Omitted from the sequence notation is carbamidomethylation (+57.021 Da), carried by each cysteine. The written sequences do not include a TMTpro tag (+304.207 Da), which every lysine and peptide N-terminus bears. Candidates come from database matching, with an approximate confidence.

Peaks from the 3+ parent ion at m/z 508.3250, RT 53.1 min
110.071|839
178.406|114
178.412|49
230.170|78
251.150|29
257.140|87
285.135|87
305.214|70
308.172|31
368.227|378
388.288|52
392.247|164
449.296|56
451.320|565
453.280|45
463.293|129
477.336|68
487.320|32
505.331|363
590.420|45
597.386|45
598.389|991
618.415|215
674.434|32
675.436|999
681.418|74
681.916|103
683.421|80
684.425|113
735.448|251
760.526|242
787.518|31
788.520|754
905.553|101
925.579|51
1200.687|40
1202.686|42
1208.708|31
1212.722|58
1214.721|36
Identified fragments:
451.320	y1
598.389	y2
735.448	y3
368.227	y3^2+
905.553	y5
453.280	y5^2+
392.247	b1
505.331	b2
618.415	b3
675.436	b4
788.520	b5
925.579	b6
463.293	b6^2+
487.320	b2-H2O
477.336	a2
590.420	a3
760.526	a5
251.150	int LH
257.140	int HF-CO
285.135	int HF
308.172	int GLH
110.071	imm. H
305.214	tag ion
Possible sequences:
1. SLIGLHFK: very high
Mass error: +0.2 ppm
Matched intensity: 86%
Backbone bonds with an ion: 7 of 7
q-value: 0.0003
Residues the ladder does not order: none

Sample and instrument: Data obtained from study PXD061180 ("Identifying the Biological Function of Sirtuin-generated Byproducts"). The sample was prepared from Homo sapiens. Recorded for this sample: strain: HCT116; material: cell lysate; extract: soluble fraction after 48-58 °C heat gradient; multiplexed treatments: water control, O-acetyl-ADP-ribose, ADP-ribose, nicotinamide, NAD, AMP (1 mM each). Peptides were produced with trypsin as the protease. For these measurements the instrument was Orbitrap Fusion Lumos and fragmentation was done by HCD.